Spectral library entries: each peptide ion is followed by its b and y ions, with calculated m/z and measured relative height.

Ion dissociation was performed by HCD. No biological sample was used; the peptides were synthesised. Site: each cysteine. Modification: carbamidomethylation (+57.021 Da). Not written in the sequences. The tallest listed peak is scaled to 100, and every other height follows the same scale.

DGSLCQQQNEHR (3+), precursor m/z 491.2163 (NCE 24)
156.593; 0.8 y2++
173.056; 13.0 b2
175.119; 3.1 y1
260.088; 15.3 b3
278.135; 1.3 y4++
312.178; 4.0 y2
342.165; 1.9 y5++
373.172; 1.2 b4
406.194; 4.3 y6++
441.220; 2.1 y3
470.223; 14.6 y7++
550.239; 100.0 y8++
555.263; 6.7 y4
606.781; 49.0 y9++
650.297; 34.4 y10++
661.261; 0.4 b6
678.807; 6.9 y11++
683.322; 5.1 y5
789.320; 0.3 b7
811.381; 4.1 y6
939.439; 2.1 y7
1099.470; 0.4 y8

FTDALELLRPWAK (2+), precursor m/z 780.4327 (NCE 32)
147.113; 15.3 y1
218.150; 17.2 y2
249.123; 24.8 b2
364.150; 53.4 b3
404.229; 3.6 y3
435.187; 40.4 b4
442.279; 1.4 y7++
501.282; 46.0 y4
506.801; 4.1 y8++
548.271; 11.1 b5
563.343; 7.9 y9++
598.861; 17.9 y10++
656.375; 21.4 y11++
657.383; 43.0 y5
671.861; 0.6 b11++
677.314; 10.9 b6
706.898; 21.2 y12++
770.467; 49.4 y6
790.398; 5.9 b7
883.551; 59.7 y7
903.482; 1.3 b8
1012.594; 100.0 y8
1059.583; 31.0 b9
1125.678; 49.4 y9
1156.636; 1.1 b10
1196.715; 21.2 y10
1311.742; 39.0 y11
1342.715; 6.6 b11
1412.790; 5.6 y12
1413.753; 12.1 b12

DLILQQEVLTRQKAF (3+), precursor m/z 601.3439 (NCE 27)
166.086; 12.9 y1
183.113; 1.2 y3++
229.118; 42.6 b2
237.123; 1.8 y2
342.202; 27.4 b3
365.218; 1.1 y3
375.716; 1.1 y6++
432.259; 2.9 y7++
455.286; 3.3 b4
481.793; 2.0 y8++
546.314; 4.3 y9++
583.345; 3.2 b5
610.343; 17.0 y10++
649.378; 2.0 y5
674.373; 45.3 y11++
711.404; 2.6 b6
730.915; 100.0 y12++
750.426; 3.5 y6
787.457; 46.7 y13++
863.510; 3.1 y7
962.578; 1.8 y8
1091.621; 1.7 y9
1219.679; 1.8 y10